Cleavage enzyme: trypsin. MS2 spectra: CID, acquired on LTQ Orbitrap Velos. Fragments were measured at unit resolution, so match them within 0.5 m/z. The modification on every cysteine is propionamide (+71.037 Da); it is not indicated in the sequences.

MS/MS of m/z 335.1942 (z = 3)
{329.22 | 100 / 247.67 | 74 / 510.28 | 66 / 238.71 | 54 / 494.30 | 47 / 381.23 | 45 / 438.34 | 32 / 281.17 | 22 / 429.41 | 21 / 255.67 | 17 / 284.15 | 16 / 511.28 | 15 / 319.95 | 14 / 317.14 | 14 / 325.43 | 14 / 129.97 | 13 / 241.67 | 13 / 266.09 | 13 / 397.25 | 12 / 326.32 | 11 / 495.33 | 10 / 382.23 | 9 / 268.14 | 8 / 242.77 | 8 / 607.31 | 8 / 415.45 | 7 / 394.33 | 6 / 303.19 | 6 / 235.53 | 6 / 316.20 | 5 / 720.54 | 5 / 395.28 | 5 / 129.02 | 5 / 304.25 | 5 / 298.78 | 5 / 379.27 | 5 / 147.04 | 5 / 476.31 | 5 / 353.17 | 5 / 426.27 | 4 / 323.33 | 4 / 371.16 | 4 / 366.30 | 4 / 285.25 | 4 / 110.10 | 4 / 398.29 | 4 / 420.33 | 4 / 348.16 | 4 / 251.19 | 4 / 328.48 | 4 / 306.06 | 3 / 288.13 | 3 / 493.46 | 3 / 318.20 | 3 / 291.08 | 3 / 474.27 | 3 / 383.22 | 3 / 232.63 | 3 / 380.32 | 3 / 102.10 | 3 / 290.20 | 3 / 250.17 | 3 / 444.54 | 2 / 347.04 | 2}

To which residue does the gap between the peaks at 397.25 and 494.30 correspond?
The difference is 97.05, which corresponds to proline (P), residue mass 97.05.

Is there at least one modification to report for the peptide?
Yes. On the peptide: cyclisation to pyroglutamate on the N-terminus.

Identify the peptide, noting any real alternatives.
[-17.0265]-QRLEPLHK (0.99)

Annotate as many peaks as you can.
* 147.04 = y1
* 284.15 = y2
* 397.25 = y3
* 494.30 = y4
* 247.67 = y4(2+)
* 268.14 = b2
* 381.23 = b3
* 510.28 = b4
* 255.67 = b4(2+)
* 607.31 = b5
* 720.54 = b6
* 429.41 = b7(2+)
* 266.09 = y2-H2O
* 379.27 = y3-H2O
* 250.17 = b2-H2O
* 329.22 = prec-H2O(3+)
* 110.10 = immonium H
* 382.23 = b3 13C
* 398.29 = y3 13C
* 495.33 = y4 13C
* 511.28 = b4 13C